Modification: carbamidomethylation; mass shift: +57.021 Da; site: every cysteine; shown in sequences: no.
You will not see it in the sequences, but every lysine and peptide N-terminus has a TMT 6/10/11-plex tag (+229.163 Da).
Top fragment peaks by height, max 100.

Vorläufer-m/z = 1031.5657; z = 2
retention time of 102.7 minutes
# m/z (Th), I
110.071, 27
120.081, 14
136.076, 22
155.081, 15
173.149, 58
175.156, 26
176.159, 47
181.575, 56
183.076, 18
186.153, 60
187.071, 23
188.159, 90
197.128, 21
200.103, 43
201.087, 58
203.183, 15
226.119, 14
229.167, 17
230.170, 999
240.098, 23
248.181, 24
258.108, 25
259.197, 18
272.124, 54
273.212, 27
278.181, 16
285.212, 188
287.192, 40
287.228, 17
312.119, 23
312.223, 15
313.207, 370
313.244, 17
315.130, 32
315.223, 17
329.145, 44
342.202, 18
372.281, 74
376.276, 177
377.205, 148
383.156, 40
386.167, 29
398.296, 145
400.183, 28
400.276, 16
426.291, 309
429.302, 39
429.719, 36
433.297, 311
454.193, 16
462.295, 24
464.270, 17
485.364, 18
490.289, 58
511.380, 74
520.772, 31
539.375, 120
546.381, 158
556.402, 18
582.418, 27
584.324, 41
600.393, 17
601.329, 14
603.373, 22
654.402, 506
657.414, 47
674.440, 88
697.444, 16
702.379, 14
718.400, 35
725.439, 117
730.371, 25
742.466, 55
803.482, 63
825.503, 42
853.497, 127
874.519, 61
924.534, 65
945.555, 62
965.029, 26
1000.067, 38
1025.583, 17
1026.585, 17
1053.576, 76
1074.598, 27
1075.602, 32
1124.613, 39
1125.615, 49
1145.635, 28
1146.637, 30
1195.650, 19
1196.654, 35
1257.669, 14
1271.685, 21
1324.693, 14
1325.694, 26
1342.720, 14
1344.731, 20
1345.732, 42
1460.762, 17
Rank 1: M[+15.9949]LIDAQAEAAEQLGK
Match confidence: very strong, 99%
Theoretical neutral mass: 2061.1182 Da
Explained intensity: 62%
Backbone bonds with an ion: 13 of 14
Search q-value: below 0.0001
Observed mass: 2061.117 Da
Order not shown by the fragments: A5-Q6
Peak assignments:
230.170	whole tag
272.124	AEA internal
315.130	DAQ internal
329.145	QAE internal
342.202	LID internal
376.276	y1
377.205	b1
386.167	DAQA internal
400.183	AQAE internal
426.291	b2-CH4SO
433.297	y2
462.295	a2
490.289	b2
539.375	b3-CH4SO
546.381	y3
603.373	b3
654.402	b4-CH4SO
657.414	y4-NH3
674.440	y4
718.400	b4
725.439	b5-CH4SO
803.482	y5
853.497	b6-CH4SO
874.519	y6
924.534	b7-CH4SO
945.555	y7
1053.576	b8-CH4SO
1074.598	y8
1075.602	y8+i
1124.613	b9-CH4SO
1125.615	b9-CH4SO+i
1145.635	y9
1146.637	y9+i
1195.650	b10-CH4SO
1324.693	b11-CH4SO
1344.731	y11

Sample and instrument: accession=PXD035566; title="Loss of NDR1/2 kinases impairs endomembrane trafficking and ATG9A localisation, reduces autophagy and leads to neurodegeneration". Species of origin: Mus musculus. Conditions of this sample: strain: C57BL/6J background; material: hippocampus; time: postnatal day 20; extract: total proteome (phospho-enrichment flow-through), high-pH reversed-phase fraction; tmt mix: 5 control and 5 Ndr1/2 double knockout hippocampi; fraction: high-pH fraction 4. Proteolysis was carried out with trypsin. Run on Orbitrap Eclipse, fragmented with HCD.